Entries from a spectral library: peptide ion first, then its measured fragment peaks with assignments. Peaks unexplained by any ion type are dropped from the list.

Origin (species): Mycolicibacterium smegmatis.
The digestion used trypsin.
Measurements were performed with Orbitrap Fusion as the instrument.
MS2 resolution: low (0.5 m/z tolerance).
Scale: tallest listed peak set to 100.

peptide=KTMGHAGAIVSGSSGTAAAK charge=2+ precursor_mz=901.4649
-----
- mz: 129.15 | intensity: 53 | label: y1-H2O
- mz: 147.08 | intensity: 54 | label: y1
- mz: 218.15 | intensity: 71 | label: y2
- mz: 289.25 | intensity: 53 | label: y3
- mz: 360.24 | intensity: 51 | label: y4
- mz: 518.25 | intensity: 37 | label: y6
- mz: 555.34 | intensity: 87 | label: b5
- mz: 556.23 | intensity: 35 | label: b5 iso1
- mz: 599.48 | intensity: 33 | label: b13^2+
- mz: 626.31 | intensity: 58 | label: b6
- mz: 721.64 | intensity: 64 | label: y17^2+
- mz: 754.34 | intensity: 74 | label: b8
- mz: 836.51 | intensity: 100 | label: y10
- mz: 837.51 | intensity: 53 | label: y10 iso1
- mz: 867.48 | intensity: 59 | label: b9
- mz: 892.63 | intensity: 78 | label: parent-H2O^2+
- mz: 935.62 | intensity: 59 | label: y11
- mz: 966.57 | intensity: 53 | label: b10
- mz: 967.51 | intensity: 36 | label: b10 iso1
- mz: 1048.60 | intensity: 44 | label: y12
- mz: 1176.68 | intensity: 74 | label: y14
- mz: 1177.67 | intensity: 48 | label: y14 iso1
- mz: 1247.73 | intensity: 58 | label: y15
-----
Confidence: high, 99%

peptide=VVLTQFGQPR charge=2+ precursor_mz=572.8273
-----
- mz: 171.19 | intensity: 100 | label: a2
- mz: 175.17 | intensity: 41 | label: y1
- mz: 199.14 | intensity: 65 | label: b2
- mz: 272.21 | intensity: 65 | label: y2
- mz: 312.20 | intensity: 24 | label: b3
- mz: 457.22 | intensity: 54 | label: y4
- mz: 604.36 | intensity: 53 | label: y5
- mz: 688.42 | intensity: 42 | label: b6
- mz: 732.41 | intensity: 50 | label: y6
- mz: 833.45 | intensity: 67 | label: y7
- mz: 946.59 | intensity: 74 | label: y8
- mz: 947.57 | intensity: 29 | label: y8 iso1
-----
Confidence: high, 99%

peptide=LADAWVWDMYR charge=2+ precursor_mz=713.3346
-----
- mz: 136.10 | intensity: 30 | label: imm. Y
- mz: 157.09 | intensity: 37 | label: a2 or y1-H2O
- mz: 159.09 | intensity: 68 | label: imm. W
- mz: 175.10 | intensity: 43 | label: y1
- mz: 185.11 | intensity: 49 | label: b2
- mz: 300.07 | intensity: 60 | label: b3
- mz: 343.21 | intensity: 20 | label: a4
- mz: 371.17 | intensity: 38 | label: b4
- mz: 469.31 | intensity: 36 | label: y3
- mz: 770.31 | intensity: 61 | label: y5
- mz: 869.39 | intensity: 100 | label: y6
- mz: 870.44 | intensity: 25 | label: y6 iso1
- mz: 1055.44 | intensity: 52 | label: y7
- mz: 1056.42 | intensity: 18 | label: y7 iso1
- mz: 1126.46 | intensity: 30 | label: y8
- mz: 1241.50 | intensity: 31 | label: y9
- mz: 1312.57 | intensity: 20 | label: y10
-----
Confidence: high, 99%